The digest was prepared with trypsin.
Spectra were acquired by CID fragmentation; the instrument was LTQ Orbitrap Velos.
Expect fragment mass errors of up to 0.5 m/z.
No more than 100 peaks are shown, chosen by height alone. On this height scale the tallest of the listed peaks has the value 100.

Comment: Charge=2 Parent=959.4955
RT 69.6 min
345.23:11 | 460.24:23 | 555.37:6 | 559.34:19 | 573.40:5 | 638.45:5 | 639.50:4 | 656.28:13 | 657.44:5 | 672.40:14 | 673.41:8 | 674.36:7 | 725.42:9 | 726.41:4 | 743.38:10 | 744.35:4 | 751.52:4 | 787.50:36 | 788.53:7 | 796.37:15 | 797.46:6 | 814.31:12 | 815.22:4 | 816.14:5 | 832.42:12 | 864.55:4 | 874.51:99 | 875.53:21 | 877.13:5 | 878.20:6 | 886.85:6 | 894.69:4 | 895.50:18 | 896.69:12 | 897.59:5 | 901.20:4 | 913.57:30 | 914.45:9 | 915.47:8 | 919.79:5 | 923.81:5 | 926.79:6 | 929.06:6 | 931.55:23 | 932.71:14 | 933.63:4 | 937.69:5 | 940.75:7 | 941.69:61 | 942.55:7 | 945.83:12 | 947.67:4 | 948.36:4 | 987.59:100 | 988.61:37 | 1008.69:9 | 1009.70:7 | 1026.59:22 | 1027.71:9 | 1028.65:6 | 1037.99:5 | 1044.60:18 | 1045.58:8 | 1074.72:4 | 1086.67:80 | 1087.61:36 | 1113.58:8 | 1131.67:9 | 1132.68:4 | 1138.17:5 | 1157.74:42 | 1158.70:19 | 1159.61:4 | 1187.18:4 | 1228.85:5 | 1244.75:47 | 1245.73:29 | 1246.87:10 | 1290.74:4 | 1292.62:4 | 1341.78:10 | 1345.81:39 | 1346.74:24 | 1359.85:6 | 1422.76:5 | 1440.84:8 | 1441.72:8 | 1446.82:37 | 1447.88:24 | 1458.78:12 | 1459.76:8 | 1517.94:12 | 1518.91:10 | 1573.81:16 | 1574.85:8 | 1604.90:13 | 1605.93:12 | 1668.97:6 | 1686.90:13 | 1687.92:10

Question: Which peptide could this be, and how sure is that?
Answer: GAGQSATTSAVISDIVDLGR [99%]

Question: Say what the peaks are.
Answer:
* 987.59 = y9
* 874.51 = y8
* 1086.67 = y10
* 1244.75 = y12
* 1157.74 = y11
* 1345.81 = y13
* 988.61 = y9 iso1
* 1446.82 = y14
* 1087.61 = y10 iso1
* 787.50 = y7
* 913.57 = b11-H2O
* 1245.73 = y12 iso1
* 1346.74 = y13 iso1
* 1447.88 = y14 iso1
* 931.55 = b11
* 460.24 = y4
* 1026.59 = b12-H2O
* 875.53 = y8 iso1
* 1158.70 = y11 iso1
* 559.34 = y5
* 895.50 = y18++
* 1044.60 = b12
* 1573.81 = b17
* 932.71 = b11 iso1
* 672.40 = y6
* 1604.90 = y16
* 1686.90 = b18
* 656.28 = b8-H2O
* 1517.94 = y15
* 1605.93 = y16 iso1
* 1458.78 = b16
* 832.42 = b10
* 345.23 = y3
* 743.38 = b9-H2O
* 1341.78 = b15-H2O
* 1687.92 = b18 iso1
* 1518.91 = y15 iso1
* 1027.71 = b12-H2O iso1
* 1131.67 = b13
* 1113.58 = b13-H2O
* 1045.58 = b12 iso1
* 1440.84 = b16-H2O
* 1574.85 = b17 iso1
* 1459.76 = b16 iso1
* 788.53 = y7 iso1
* 674.36 = b8
* 1359.85 = b15
* 555.37 = b7-H2O
* 1668.97 = b18-H2O
* 573.40 = b7
* 1132.68 = b13 iso1

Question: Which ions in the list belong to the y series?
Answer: y3, y4, y5, y6, y7, y8, y9, y10, y11, y12, y13, y14, y15, y16 and y18.

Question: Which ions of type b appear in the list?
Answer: b7, b8, b10, b11, b12, b13, b15, b16, b17 and b18.

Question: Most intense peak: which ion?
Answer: The peak at m/z 987.59 is y9: the last 9 residues (ISDIVDLGR), charge 1+.